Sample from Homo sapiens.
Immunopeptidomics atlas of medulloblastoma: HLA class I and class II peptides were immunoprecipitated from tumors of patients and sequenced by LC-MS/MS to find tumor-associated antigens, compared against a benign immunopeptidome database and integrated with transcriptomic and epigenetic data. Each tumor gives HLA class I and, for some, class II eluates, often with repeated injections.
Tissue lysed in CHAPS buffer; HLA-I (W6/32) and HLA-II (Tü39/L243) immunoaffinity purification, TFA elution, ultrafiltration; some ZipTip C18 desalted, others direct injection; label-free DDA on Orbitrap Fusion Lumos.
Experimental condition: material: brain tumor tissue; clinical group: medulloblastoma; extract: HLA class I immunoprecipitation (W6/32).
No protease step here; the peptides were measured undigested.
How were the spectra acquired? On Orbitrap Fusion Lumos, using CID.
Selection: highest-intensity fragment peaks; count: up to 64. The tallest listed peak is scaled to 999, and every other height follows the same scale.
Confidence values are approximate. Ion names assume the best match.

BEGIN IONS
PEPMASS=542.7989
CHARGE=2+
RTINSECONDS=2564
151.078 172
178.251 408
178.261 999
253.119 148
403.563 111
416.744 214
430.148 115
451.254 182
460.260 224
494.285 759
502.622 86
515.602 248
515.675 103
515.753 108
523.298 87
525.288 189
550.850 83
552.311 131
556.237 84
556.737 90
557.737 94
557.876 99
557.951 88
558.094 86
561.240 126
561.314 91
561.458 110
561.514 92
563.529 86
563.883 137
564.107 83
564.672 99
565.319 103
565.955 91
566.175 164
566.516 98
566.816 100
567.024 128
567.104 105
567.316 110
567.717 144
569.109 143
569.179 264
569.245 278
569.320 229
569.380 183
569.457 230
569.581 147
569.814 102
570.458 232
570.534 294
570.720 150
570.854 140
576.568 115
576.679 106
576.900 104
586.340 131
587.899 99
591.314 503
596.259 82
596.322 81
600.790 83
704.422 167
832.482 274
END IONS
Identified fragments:
253.119 y2
416.744 b7^2
451.254 b8-H2O^2
460.260 b8^2
494.285 b4
591.314 y5
704.422 b6
832.482 b7
Rank 1: RHSLPLQSF, 98%
Modifications: none
Formula: C49H77N15O13
Monoisotopic mass: 1083.5825 Da
Bond coverage: 4 of 8
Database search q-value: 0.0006
Protein: Pleckstrin homology domain-containing family G member 2 (PLEKHG2, Q9H7P9)
Protein positions: 224-232
Taxon: Homo sapiens
Observed mass: 1083.583 Da
Residues whose order the peaks leave open: R1-L4, P5-L6